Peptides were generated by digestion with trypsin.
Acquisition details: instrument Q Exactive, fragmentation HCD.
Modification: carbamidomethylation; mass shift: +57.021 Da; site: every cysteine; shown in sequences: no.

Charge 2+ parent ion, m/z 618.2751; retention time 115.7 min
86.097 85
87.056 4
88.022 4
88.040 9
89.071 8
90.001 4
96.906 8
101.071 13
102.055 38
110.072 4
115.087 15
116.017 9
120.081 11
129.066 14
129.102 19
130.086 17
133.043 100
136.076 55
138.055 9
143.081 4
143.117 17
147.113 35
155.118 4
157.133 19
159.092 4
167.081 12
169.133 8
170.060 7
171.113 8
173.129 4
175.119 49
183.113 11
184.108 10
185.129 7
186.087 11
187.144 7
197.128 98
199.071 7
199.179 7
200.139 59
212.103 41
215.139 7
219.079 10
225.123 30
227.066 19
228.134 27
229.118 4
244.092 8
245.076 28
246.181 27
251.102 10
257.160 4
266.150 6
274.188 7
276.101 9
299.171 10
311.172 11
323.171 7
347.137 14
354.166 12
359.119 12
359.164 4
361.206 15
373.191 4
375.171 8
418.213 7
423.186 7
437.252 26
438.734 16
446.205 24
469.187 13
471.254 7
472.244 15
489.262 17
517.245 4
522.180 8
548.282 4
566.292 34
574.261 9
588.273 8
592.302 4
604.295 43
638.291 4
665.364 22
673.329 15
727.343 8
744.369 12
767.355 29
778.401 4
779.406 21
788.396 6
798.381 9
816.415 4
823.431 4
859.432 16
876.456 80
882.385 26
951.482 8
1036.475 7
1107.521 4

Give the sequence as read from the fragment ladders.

In neutral form, the 2+ precursor at m/z 618.2751 has a mass of 1234.536 Da.

Stepping through the y ions from the C-terminus, beginning from water plus a proton (19.018):
y1 147.113: +128.095 = K
y2 246.181: +99.068 = V
y3 361.206: +115.025 = D
y4 489.262: +128.056 = Q
y5 604.295: +115.033 = D
y6 767.355: +163.060 = Y
y7 882.385: +115.030 = D
What is left from the last y ion to MH+: 353.16 = a stretch of undetermined residues

b series, N-terminal residue first, counted from a proton (1.007):
b 225.123: +224.116 = a stretch of undetermined residues
b 354.166: +129.043 = E
b 469.187: +115.021 = D

From these steps alone: {224.116}EDYDQDVK.

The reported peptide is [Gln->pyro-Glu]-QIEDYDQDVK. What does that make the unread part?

[Gln->pyro-Glu]-QI accounts for the 224.116 gap (calc. 224.116).
The peptide's calculated mass is 1234.535 Da.

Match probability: 0.99
Annotation: 147.113 -> y1; 246.181 -> y2; 361.206 -> y3; 489.262 -> y4; 604.295 -> y5; 767.355 -> y6; 882.385 -> y7; 225.123 -> b2; 354.166 -> b3; 469.187 -> b4; 129.102 -> y1-H2O; 130.086 -> y1-NH3; 471.254 -> y4-H2O; 472.244 -> y4-NH3; 375.171 -> y6-H2O²⁺; 197.128 -> a2; 359.119 -> int DQD; 522.180 -> int DYDQ; 86.097 -> imm(L/I); 88.040 -> imm(D); 101.071 -> imm(Q); 102.055 -> imm(E); 136.076 -> imm(Y)